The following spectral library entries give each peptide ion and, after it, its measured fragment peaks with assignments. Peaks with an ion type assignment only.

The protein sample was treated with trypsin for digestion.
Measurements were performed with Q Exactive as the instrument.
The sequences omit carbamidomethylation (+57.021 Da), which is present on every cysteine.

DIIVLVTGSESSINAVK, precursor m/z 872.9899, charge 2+
342.203[100] [b3]
1092.554[78] [y11]
441.272[66] [b4]
991.508[57] [y10]
229.119[51] [b2]
1304.708[39] [y13]
1191.620[36] [y12]
554.356[28] [b5]
201.124[25] [a2]
431.261[21] [y4]
143.118[20] [AV-CO internal]
228.134[19] [IN internal]
213.160[18] [IV internal]
718.412[17] [y7]
129.102[14] [y1-H2O]
147.113[13] [y1]
171.113[12] [AV internal]
185.165[11] [IV-CO internal]
934.488[10] [y9]
1403.772[10] [y14]
326.245[8] [IIV internal]
130.087[8] [y1-NH3]
285.157[6] [NAV internal]
1287.682[5] [y13-NH3]
631.379[5] [y6]
847.456[5] [y8]
386.205[4] [SINA internal]
413.279[4] [a4]
314.208[4] [a3]
Assignment confidence: near certain, 99%

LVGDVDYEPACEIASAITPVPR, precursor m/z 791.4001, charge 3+
911.534[100] [y9]
840.494[92] [y8]
682.426[69] [y6]
468.293[63] [y4]
569.342[49] [y5]
891.404[44] [b8]
753.459[41] [y7]
255.146[30] [y2-NH3]
458.172[29] [EPAC internal]
185.165[24] [a2]
272.172[22] [y2]
290.080[20] [CE internal]
133.044[19] [imm C(cam)]
102.054[18] [imm E]
175.119[15] [y1]
213.159[13] [b2]
136.076[12] [imm Y]
169.097[12] [PA internal]
329.129[11] [PAC internal]
141.102[10] [PA-CO internal]
1348.565[8] [b12]
385.208[8] [b4]
169.134[7] [PV-CO internal]
893.531[7] [y9-H2O]
197.129[7] [PV internal]
215.140[6] [IT internal]
1024.607[6] [y10]
1059.500[6] [b10]
272.124[6] [VGD internal]
159.078[5] [AS internal]
157.097[4] [VG internal]
387.151[4] [GDVD internal]
408.138[3] [DYE internal]
129.103[3] [VG-CO internal]
186.124[3] [y3^2]
Assignment confidence: near certain, 99%

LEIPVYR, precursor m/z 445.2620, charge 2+
534.305[100] [y4]
215.139[52] [a2]
243.134[42] [b2]
647.387[28] [y5]
175.119[18] [y1]
321.156[12] [y2-NH3]
136.076[12] [imm Y]
776.431[12] [y6]
197.129[12] [PV internal]
169.134[12] [PV-CO internal]
517.279[11] [y4-NH3]
102.054[7] [imm E]
437.251[6] [y3]
338.183[6] [y2]
158.093[4] [y1-NH3]
360.192[3] [PVY internal]
630.363[3] [y5-NH3]
211.144[2] [IP internal]
183.149[1] [IP-CO internal]
112.087[1] [imm R-NH3]
758.419[1] [y6-H2O]
310.212[1] [IPV internal]
420.225[1] [y3-NH3]
Assignment confidence: near certain, 99%

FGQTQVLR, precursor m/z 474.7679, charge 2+
120.081[100] [imm F]
801.458[48] [y7]
616.377[38] [y5]
175.120[18] [y1]
515.330[14] [y4]
784.432[14] [y7-NH3]
744.436[14] [y6]
726.423[13] [y6-H2O]
387.272[12] [y3]
288.203[10] [y2]
205.097[8] [b2]
177.102[7] [a2]
230.113[7] [QT internal]
727.412[6] [y6-NH3]
498.304[5] [y4-NH3]
271.176[4] [y2-NH3]
783.447[4] [y7-H2O]
329.181[3] [TQV internal]
158.093[3] [y1-NH3]
212.103[3] [QT-H2O internal]
333.157[2] [b3]
599.357[2] [y5-NH3]
370.245[1] [y3-NH3]
598.371[1] [y5-H2O]
287.135[1] [GQT internal]
269.125[1] [GQT-H2O internal]
112.087[1] [imm R-NH3]
213.160[1] [VL internal]
Assignment confidence: near certain, 99%

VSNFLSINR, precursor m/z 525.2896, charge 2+
489.277[100] [y4]
602.362[97] [y5]
175.118[63] [y1]
749.427[56] [y6]
950.497[49] [y8]
863.468[42] [y7]
120.081[41] [imm F]
201.123[29] [LS internal]
272.135[25] [y2-NH3]
202.081[23] [SN internal]
159.112[23] [a2]
234.123[22] [NF-CO internal]
933.470[16] [y8-NH3]
173.128[16] [LS-CO internal]
187.108[15] [b2]
349.149[13] [SNF internal]
158.092[11] [y1-NH3]
402.244[11] [y3]
289.161[11] [y2]
262.118[10] [NF internal]
301.149[10] [b3]
283.139[9] [b3-H2O]
846.441[5] [y7-NH3]
261.158[4] [FL internal]
932.484[4] [y8-H2O]
Assignment confidence: near certain, 99%